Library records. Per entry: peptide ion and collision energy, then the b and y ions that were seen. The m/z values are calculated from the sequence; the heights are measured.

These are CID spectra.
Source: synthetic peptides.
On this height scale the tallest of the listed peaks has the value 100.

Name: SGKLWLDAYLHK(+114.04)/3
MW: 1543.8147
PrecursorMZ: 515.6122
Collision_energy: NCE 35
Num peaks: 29
199.611 22 y2^2
256.153 6 y3^2
261.156 41 y1
273.156 4 b3
286.663 3 b5^2
337.685 11 y4^2
343.205 13 b6^2
373.203 39 y5^2
386.240 10 b4
398.215 29 y2
400.719 40 b7^2
430.717 18 y6^2
436.237 33 b8^2
487.259 35 y7^2
511.299 7 y3
572.319 22 b5
574.311 6 b10^2
580.298 8 y8^2
636.840 7 y9^2
642.840 100 b11^2
674.362 79 y4
685.403 23 b6
700.888 9 y10^2
729.399 6 y11^2
745.399 19 y5
800.430 24 b7
860.426 20 y6
871.467 12 b8
1034.531 1 b9

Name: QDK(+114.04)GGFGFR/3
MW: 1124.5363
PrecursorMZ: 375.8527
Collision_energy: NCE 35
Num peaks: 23
161.597 3 y2^2
175.119 32 y1
190.108 28 y3^2
243.619 2 b3^2
244.093 10 b2
263.642 82 y4^2
272.130 3 b4^2
292.153 42 y5^2
300.640 6 b5^2
320.664 4 y6^2
322.187 39 y2
379.209 100 y3
402.685 5 b7^2
441.733 24 y7^2
476.220 2 b8^2
486.231 4 b3
499.246 11 y8^2
526.277 64 y4
543.252 3 b4
583.299 84 y5
600.274 4 b5
640.320 5 y6
747.342 1 b6

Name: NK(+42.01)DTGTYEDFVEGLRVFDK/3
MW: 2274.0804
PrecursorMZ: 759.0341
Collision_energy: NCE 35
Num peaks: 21
285.156 10 b2
400.183 3 b3
501.230 1 b4
531.801 3 y9^2
605.335 1 y10^2
662.848 2 y11^2
664.378 1 y5
721.310 8 b12^2
727.370 3 y12^2
749.820 5 b13^2
808.901 6 y13^2
822.363 2 b7
834.483 1 y7
859.425 4 y14^2
887.936 19 y15^2
938.460 28 y16^2
963.526 1 y8
995.973 100 y17^2
1064.995 3 b18^2
1066.432 2 b9
1081.026 2 y18^2

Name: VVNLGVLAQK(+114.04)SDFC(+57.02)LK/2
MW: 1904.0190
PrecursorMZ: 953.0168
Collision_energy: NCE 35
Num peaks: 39
313.187 8 b3
420.228 14 y3
426.271 6 b4
483.293 14 b5
567.296 35 y4
568.843 2 b10^2
570.279 2 y8^2
582.361 17 b6
605.798 6 y9^2
612.359 1 b11^2
662.340 5 y10^2
669.872 3 b12^2
682.323 25 y5
695.445 14 b7
711.874 10 y11^2
740.385 12 y12^2
743.407 3 b13^2
766.482 21 b8
769.355 67 y6
796.927 24 y13^2
823.422 6 b14^2
853.948 51 y14^2
879.964 11 b15^2
894.541 17 b9
903.483 10 y15^2
1011.493 61 y7
1136.679 23 b10
1139.551 54 y8
1210.589 100 y9
1223.711 9 b11
1323.673 95 y10
1338.738 25 b12
1422.741 17 y11
1479.762 35 y12
1485.806 8 b13
1592.846 5 y13
1645.837 9 b14
1706.889 1 y14
1758.921 8 b15

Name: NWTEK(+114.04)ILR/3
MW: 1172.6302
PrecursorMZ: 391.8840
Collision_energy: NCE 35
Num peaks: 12
175.119 9 y1
288.203 29 y2
301.130 23 b2
322.216 16 y4^2
401.287 28 y3
402.177 7 b3
437.261 100 y6^2
443.725 5 b6^2
500.267 4 b7^2
530.301 32 y7^2
531.220 19 b4
643.425 3 y4

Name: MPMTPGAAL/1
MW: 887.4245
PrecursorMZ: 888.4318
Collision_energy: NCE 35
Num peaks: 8
428.250 100 y5
461.189 8 b4
529.298 22 y6
558.241 1 b5
615.263 3 b6
660.339 2 y7
686.300 26 b7
757.391 56 y8